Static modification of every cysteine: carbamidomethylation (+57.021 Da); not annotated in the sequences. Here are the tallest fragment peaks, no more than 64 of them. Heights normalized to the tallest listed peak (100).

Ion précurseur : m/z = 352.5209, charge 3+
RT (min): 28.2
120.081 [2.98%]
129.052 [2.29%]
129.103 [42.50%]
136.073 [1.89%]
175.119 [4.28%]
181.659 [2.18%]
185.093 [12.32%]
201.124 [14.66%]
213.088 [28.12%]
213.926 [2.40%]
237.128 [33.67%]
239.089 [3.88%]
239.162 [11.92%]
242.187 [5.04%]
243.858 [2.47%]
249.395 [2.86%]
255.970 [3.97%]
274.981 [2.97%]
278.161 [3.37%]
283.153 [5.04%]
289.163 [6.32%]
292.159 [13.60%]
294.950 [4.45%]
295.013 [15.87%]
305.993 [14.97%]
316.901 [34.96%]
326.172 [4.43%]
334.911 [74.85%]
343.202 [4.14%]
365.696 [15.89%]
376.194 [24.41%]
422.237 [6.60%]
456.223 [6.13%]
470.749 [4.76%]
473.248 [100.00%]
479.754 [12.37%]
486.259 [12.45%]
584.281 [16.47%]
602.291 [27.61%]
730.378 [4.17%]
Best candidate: PDLKEPSNR (99%)
Modified residues: none
Formula: C44H74N14O16
Calculated mass: 1054.5407 Da
Precursor error: +0.1 ppm
Protein: AT-rich interactive domain-containing protein 4B (ARID4B, Q4LE39)
Location: 1202-1210
Stretches of unproven order: none
Peak labels:
175.119  y1
185.093  a2
213.088  b2
237.128  y4²⁺
242.187  internal-LK
283.153  b5-H2O²⁺
289.163  y2
292.159  b5²⁺
326.172  b3
365.696  y6²⁺
376.194  y3
422.237  y7²⁺
456.223  y4-NH3
470.749  y8-H2O²⁺
473.248  y4
479.754  y8²⁺
486.259  internal-DLKE
584.281  y5-H2O
602.291  y5

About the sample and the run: Source organism: Homo sapiens. Note that fragmentation was by HCD.